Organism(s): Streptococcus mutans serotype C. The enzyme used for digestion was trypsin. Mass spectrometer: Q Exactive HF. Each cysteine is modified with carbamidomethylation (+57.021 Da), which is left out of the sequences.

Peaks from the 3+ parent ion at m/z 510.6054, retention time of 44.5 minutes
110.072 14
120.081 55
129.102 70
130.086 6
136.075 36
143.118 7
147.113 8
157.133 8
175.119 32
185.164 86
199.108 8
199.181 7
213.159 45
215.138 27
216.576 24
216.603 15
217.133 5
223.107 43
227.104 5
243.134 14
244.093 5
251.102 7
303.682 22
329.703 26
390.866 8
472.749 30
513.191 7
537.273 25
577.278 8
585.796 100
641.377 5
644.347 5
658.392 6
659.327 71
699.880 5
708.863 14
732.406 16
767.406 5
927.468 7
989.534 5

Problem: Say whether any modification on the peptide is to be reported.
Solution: No.

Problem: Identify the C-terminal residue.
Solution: Residue: arginine (R).

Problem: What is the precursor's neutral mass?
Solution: M = (m/z − 1.00728) × 3 = 1528.794 Da.

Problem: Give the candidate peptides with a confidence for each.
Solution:
  IVFPEGNDERVVR	99%

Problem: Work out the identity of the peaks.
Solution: 585.796 (y10^2+), 185.164 (a2), 659.327 (y11^2+), 120.081 (Imm-F), 213.159 (b2), 175.119 (y1), 472.749 (y8^2+), 329.703 (y5^2+), 537.273 (y9^2+), 708.863 (y12^2+), 577.278 (y10-17^2+), 199.108 (int(PE-28)), 390.866 (y10^3+), 513.191 (int(PEGND)), 927.468 (y8-17), 658.392 (y5), 641.377 (y5-17), 227.104 (int(PE))